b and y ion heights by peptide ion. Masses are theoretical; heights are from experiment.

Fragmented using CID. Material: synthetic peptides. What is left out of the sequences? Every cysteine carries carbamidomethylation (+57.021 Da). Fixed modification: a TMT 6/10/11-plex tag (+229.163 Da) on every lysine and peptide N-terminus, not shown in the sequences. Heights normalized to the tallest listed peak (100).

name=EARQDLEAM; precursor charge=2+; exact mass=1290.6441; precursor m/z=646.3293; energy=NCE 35
221.095=2[y2] 350.138=1[y3] 357.708=4[b4 2+] 359.213=8[b1] 415.222=100[b5 2+] 430.250=3[b2] 463.222=4[y4] 471.764=16[b6 2+]
536.285=84[b7 2+] 571.804=46[b8 2+] 578.249=1[y5] 586.351=4[b3] 829.437=5[b5] 862.409=2[y7] 933.446=12[y8] 942.521=3[b6]
1071.563=6[b7] 1142.600=3[b8]

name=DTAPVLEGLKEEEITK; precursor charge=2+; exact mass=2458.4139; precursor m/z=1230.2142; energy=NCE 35
345.197=4[b1] 376.276=9[y1] 446.245=14[b2] 477.323=18[y2] 517.282=33[b3] 590.407=15[y3] 614.335=9[b4] 713.403=24[b5]
719.450=16[y4] 724.442=2[y8 2+] 741.950=3[b10 2+] 752.953=25[y9 2+] 806.472=5[b11 2+] 817.474=8[y10 2+] 826.487=25[b6] 848.493=18[y5]
870.993=8[b12 2+] 874.016=16[y11 2+] 935.514=25[b13 2+] 955.530=39[b7] 972.077=87[y13 2+] 977.535=25[y6] 992.056=14[b14 2+] 1007.595=21[y14 2+]
1012.551=17[b8] 1042.580=9[b15 2+] 1058.119=100[y15 2+] 1125.635=12[b9] 1334.793=26[y7] 1447.877=7[y8] 1482.893=15[b10] 1504.899=68[y9]
1611.936=14[b11] 1633.941=23[y10] 1740.978=11[b12] 1747.025=19[y11] 1846.094=4[y12] 1870.021=15[b13] 1943.146=34[y13] 1983.105=8[b14]

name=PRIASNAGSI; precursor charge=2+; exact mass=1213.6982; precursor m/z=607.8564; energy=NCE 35
219.134=4[y2] 377.742=2[b5 2+] 434.764=19[b6 2+] 444.749=2[y9 2+] 461.235=9[y5] 470.282=17[b7 2+] 483.324=6[b2] 498.793=57[b8 2+]
542.309=100[b9 2+] 548.267=4[y6] 596.408=9[b3] 667.445=6[b4] 732.389=2[y8] 754.477=4[b5] 868.520=9[b6] 939.557=11[b7]
996.579=15[b8] 1083.611=6[b9]

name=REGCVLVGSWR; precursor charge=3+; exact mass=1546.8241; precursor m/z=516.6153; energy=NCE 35
175.119=12[y1] 193.639=3[b1 2+] 258.161=5[b2 2+] 286.671=4[b3 2+] 302.664=2[y5 2+] 359.206=3[y6 2+] 361.198=3[y2] 366.687=20[b4 2+]
386.271=36[b1] 408.740=2[y7 2+] 416.221=38[b5 2+] 448.230=9[y3] 472.763=38[b6 2+] 488.755=17[y8 2+] 505.252=100[y4] 522.297=10[b7 2+]
550.808=34[b8 2+] 572.335=8[b3] 581.787=1[y10 2+] 594.324=65[b9 2+] 604.320=88[y5] 687.364=39[b10 2+] 717.404=29[y6] 732.366=2[b4]
816.473=10[y7] 831.434=7[b5] 944.518=6[b6] 1033.525=2[y9] 1187.640=1[b9]

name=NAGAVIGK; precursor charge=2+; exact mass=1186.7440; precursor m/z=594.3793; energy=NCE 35
344.213=49[b1] 358.747=20[y5 2+] 376.276=34[y1] 387.258=24[y6 2+] 415.250=51[b2] 433.297=100[y2] 472.272=29[b3] 543.309=68[b4]
546.381=95[y3] 642.377=90[b5] 645.450=51[y4] 716.487=37[y5] 755.461=71[b6] 773.508=76[y6] 812.483=39[b7] 844.545=51[y7]

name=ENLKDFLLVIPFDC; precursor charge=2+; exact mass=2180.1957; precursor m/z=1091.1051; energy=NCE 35
441.144=2[y3] 473.256=5[b2] 538.197=41[y4] 586.340=2[b3] 651.281=15[y5] 659.892=6[b7 2+] 716.434=34[b8 2+] 750.349=2[y6]
765.968=91[b9 2+] 822.510=100[b10 2+] 863.433=2[y7] 871.037=3[b11 2+] 943.598=3[b4] 944.571=7[b12 2+] 976.517=2[y8] 1002.085=37[b13 2+]
1058.625=14[b5] 1123.586=1[y9] 1205.693=3[b6] 1318.777=5[b7] 1431.861=7[b8] 1530.930=18[b9] 1644.014=33[b10]

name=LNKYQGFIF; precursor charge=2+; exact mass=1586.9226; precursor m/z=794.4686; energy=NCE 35
343.254=3[b1] 457.297=2[b2] 489.313=4[b4 2+] 553.342=15[b5 2+] 581.853=23[b6 2+] 655.387=89[b7 2+] 711.929=100[b8 2+] 814.555=2[b3]
977.618=4[b4] 1105.677=3[b5] 1131.640=2[y7] 1162.698=2[b6] 1245.683=5[y8] 1309.767=2[b7]

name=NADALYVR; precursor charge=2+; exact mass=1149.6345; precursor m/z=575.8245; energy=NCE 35
175.119=9[y1] 274.187=1[y2] 344.213=9[b1] 415.250=5[b2] 437.251=3[y3] 530.277=100[b3] 550.335=2[y4] 601.314=10[b4]
621.372=99[y5] 714.398=33[b5] 736.399=5[y6] 807.436=7[y7] 877.462=30[b6] 976.530=18[b7]

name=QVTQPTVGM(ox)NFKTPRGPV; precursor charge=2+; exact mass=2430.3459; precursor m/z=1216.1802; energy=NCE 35
525.314=25[y5] 558.345=25[b3] 686.403=100[b4] 873.482=25[y14 2+] 983.620=50[y7] 1037.569=25[y17 2+] 1109.114=25[b16 2+] 1157.641=50[b17 2+]
1448.788=25[y11] 1745.957=50[y14]

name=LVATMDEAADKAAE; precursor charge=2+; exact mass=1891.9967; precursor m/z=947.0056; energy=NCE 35
343.254=31[b1] 442.323=38[b2] 513.360=26[b3] 517.272=5[y8 2+] 574.785=3[y9 2+] 614.407=22[b4] 640.306=2[y10 2+] 647.393=83[y4]
690.829=3[y11 2+] 726.348=7[y12 2+] 745.448=33[b5] 762.419=21[y5] 775.882=59[y13 2+] 802.442=76[b11 2+] 833.457=21[y6] 837.960=100[b12 2+]
860.475=84[b6] 873.479=97[b13 2+] 904.494=31[y7] 989.518=24[b7] 1033.536=45[y8] 1060.555=19[b8] 1131.592=16[b9] 1148.563=22[y9]
1246.619=62[b10] 1279.604=17[y10] 1380.651=24[y11] 1451.689=28[y12] 1550.757=21[y13]

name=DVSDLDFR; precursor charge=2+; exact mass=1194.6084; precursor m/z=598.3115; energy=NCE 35
175.119=1[y1] 322.187=82[y2] 345.197=2[b1] 444.266=1[b2] 550.298=12[y4] 646.325=21[b4] 759.409=2[b5] 851.426=1[y7]
874.436=100[b6] 1021.504=2[b7]

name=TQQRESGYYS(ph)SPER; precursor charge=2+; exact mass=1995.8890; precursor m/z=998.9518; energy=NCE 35
401.214=10[y3] 459.276=2[b2] 488.246=4[y4] 508.770=6[b7 2+] 519.700=6[y8 2+] 587.335=2[b3] 655.245=2[y5] 705.788=7[y11 2+]
755.332=2[b10 2+] 798.848=7[b11 2+] 818.308=2[y6] 847.375=6[b12 2+] 872.479=27[b5] 959.511=25[b6] 981.371=100[y7] 1016.532=1[b7]
1038.393=2[y8] 1125.425=10[y9] 1179.596=6[b8] 1342.659=2[b9] 1410.569=1[y11] 1509.657=1[b10] 1596.689=2[b11] 1666.686=2[y13]

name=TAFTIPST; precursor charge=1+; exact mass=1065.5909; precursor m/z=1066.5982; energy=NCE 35
331.218=3[b1] 402.255=8[b2] 549.323=24[b3] 650.371=74[b4] 763.455=100[b5] 860.508=2[b6] 947.540=9[b7]